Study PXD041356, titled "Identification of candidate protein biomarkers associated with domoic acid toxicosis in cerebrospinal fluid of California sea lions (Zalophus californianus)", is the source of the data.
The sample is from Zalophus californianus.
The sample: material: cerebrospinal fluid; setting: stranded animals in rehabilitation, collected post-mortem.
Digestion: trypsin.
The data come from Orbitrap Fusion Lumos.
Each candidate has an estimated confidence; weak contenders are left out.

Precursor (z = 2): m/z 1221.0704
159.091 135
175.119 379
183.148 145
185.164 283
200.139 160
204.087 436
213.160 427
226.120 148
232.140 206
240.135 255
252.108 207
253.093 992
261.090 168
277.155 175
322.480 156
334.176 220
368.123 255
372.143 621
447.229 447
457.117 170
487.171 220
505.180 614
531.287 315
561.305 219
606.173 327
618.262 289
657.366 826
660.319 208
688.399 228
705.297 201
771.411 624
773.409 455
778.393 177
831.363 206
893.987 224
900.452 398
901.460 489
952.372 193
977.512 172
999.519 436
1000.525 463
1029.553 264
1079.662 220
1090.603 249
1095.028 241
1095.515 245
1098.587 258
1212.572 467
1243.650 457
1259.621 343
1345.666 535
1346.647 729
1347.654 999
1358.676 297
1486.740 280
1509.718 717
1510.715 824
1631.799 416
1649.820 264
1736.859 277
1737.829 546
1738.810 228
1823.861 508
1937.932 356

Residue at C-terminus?
That is arginine (R).

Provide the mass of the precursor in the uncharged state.
2440.126 Da [(m/z − 1.00728) × 2].

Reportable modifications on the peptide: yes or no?
Yes: deamidation on N2.

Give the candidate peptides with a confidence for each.
HN(deam)HDLSSYQDTIQQLENELR - 0.98

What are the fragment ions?
y1 175.12, b2 253.09, b3-H2O 372.14, b4-H2O 487.17, b4 505.18, y4 531.29, b5 618.26, y5 660.32, b6 705.30, y6 773.41, y7 901.46, y8 1029.55, y18^2+ 1095.03, prec-NH3^2+ 1212.57, y10 1243.65, y11 1358.68, y12 1486.74, y13-H2O 1631.80, y13 1649.82, y14 1736.86, y15 1823.86

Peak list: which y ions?
y1, y4, y5, y6, y7, y8, y10, y11, y12, y13, y14, y15 and y18.